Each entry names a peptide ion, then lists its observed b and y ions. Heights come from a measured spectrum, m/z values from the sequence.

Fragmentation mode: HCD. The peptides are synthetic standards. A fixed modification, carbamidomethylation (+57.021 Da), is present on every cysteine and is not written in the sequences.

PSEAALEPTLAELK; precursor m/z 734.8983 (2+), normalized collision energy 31
147.113 129 y1
185.092 390 b2
260.197 171 y2
314.135 478 b3
385.172 599 b4
389.239 107 y3
456.209 480 b5
460.277 167 y4
569.293 226 b6
573.361 60 y5
674.408 37 y6
698.336 212 b7
771.461 999 y7
900.504 477 y8
1009.520 33 b10
1013.588 515 y9
1080.557 21 b11
1084.625 449 y10
1155.662 254 y11
1209.600 30 b12
1284.705 144 y12
1371.737 208 y13

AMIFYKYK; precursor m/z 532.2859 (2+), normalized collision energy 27
147.113 79 y1
203.085 999 b2
310.176 134 y2
316.169 261 b3
374.705 44 y5^2
431.247 665 y6^2
438.271 121 y3
463.237 37 b4
496.767 285 y7^2
601.334 406 y4
626.301 19 b5
748.403 899 y5
754.396 6 b6
861.487 716 y6
917.459 28 b7
992.527 33 y7

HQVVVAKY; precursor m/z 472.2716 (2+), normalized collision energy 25
182.081 304 y1
266.125 320 b2
310.176 247 y2
365.193 131 b3
381.213 123 y3
381.735 68 b7^2
403.742 16 y7^2
464.262 277 b4
480.282 56 y4
563.330 471 b5
579.350 56 y5
634.367 999 b6
678.419 245 y6
762.462 99 b7
806.477 227 y7

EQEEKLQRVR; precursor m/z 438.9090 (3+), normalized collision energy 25
175.119 31 y1
215.648 6 y3^2
258.108 50 b2
274.187 8 y2
279.677 39 y4^2
336.219 126 y5^2
387.151 7 b3
400.267 197 y6^2
464.788 387 y7^2
516.194 3 b4
529.309 999 y8^2
570.804 12 b9^2
593.339 85 y9^2

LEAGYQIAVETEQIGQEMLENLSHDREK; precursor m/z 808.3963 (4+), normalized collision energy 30
147.113 22 y1
243.134 246 b2
314.171 50 b3
371.193 28 b4
432.257 74 y3
442.733 10 y7^2
499.754 15 y8^2
534.256 73 b5
547.283 41 y4
564.276 26 y9^2
600.297 21 y15^3
620.818 22 y10^2
662.314 235 b6
684.342 44 y5
686.338 88 y11^2
719.680 17 y18^3
750.859 101 y12^2
771.374 110 y6
775.398 196 b7
814.888 87 y13^2
843.399 999 y14^2
846.436 185 b8
884.458 24 y7
899.941 378 y15^2
945.504 100 b9
963.971 201 y16^2
998.501 45 y8
1028.492 157 y17^2
1074.547 47 b10
1079.016 254 y18^2
1127.544 46 y9
1143.537 212 y19^2
1175.594 25 b11
1193.071 152 y20^2
1228.590 109 y21^2
1240.628 22 y10
1285.132 22 y22^2
1304.637 15 b12
1371.669 17 y11
1432.695 30 b13
1685.791 13 y14

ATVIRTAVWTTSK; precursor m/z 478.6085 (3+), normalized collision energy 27
147.113 136 y1
173.092 156 b2
234.145 31 y2
335.193 33 y3
436.240 101 y4
525.291 23 y9^2
541.346 29 b5
581.833 364 y10^2
622.320 157 y5
631.367 999 y11^2
642.393 22 b6
681.891 278 y12^2
713.430 82 b7
721.388 71 y6
812.499 63 b8

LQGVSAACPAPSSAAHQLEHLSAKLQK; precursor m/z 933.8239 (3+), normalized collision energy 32
147.113 24 y1
242.150 662 b2
275.171 66 y2
299.171 610 b3
388.255 145 y3
398.240 111 b4
485.272 13 b5
516.350 102 y4
556.309 38 b6
587.388 87 y5
627.346 45 b7
674.420 166 y6
716.407 34 y12^2
751.926 16 y13^2
787.377 27 b8
787.504 79 y7
830.960 20 y15^2
874.476 14 y16^2
884.429 17 b9
923.003 526 y17^2
924.562 131 y8
958.521 138 y18^2
1007.047 999 y19^2
1053.605 84 y9
1087.063 310 y20^2
1122.581 241 y21^2
1142.561 22 b23^2
1158.100 146 y22^2
1166.689 79 y10
1201.616 373 y23^2
1206.608 21 b24^2
1226.583 21 b13
1251.150 35 y24^2
1279.661 188 y25^2
1294.748 60 y11
1431.807 82 y12
1502.844 47 y13
1573.881 21 y14
1660.913 16 y15
1747.945 20 y16
1844.998 98 y17
1916.035 12 y18

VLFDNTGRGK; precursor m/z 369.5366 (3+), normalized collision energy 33
147.113 286 y1
204.134 86 y2
213.160 105 b2
316.677 106 y6^2
360.228 25 b3
360.235 25 y3
374.191 116 y7^2
417.257 416 y4
447.725 179 y8^2
518.305 440 y5
632.347 860 y6
747.367 999 b7
747.374 999 y7
894.443 200 y8

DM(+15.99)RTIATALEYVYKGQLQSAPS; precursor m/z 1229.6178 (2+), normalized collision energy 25
203.103 65 y2
489.230 51 y5
633.302 78 b5
704.340 94 b6
787.394 63 y8
805.387 46 b7
915.489 138 y9
928.964 75 b16^2
985.506 76 b17^2
989.508 128 b9
1049.536 178 b18^2
1078.553 167 y10
1093.052 139 b19^2
1098.587 70 y20^2
1118.551 143 b10
1128.570 880 b20^2
1172.104 999 y21^2
1177.096 65 b21^2
1177.621 109 y11
1281.614 124 b11
1380.683 167 b12

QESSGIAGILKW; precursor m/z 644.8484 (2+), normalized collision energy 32
205.097 198 y1
258.108 338 b2
333.192 999 y2
345.140 80 b3
432.173 17 b4
446.276 381 y3
489.194 38 b5
516.298 10 y10^2
542.803 74 b11^2
559.360 58 y4
602.278 50 b6
616.382 420 y5
673.315 20 b7
687.419 756 y6
730.337 82 b8
800.503 112 y7
843.421 63 b9
857.524 296 y8
944.556 205 y9
956.505 29 b10
1031.588 542 y10
1084.600 11 b11
1160.631 100 y11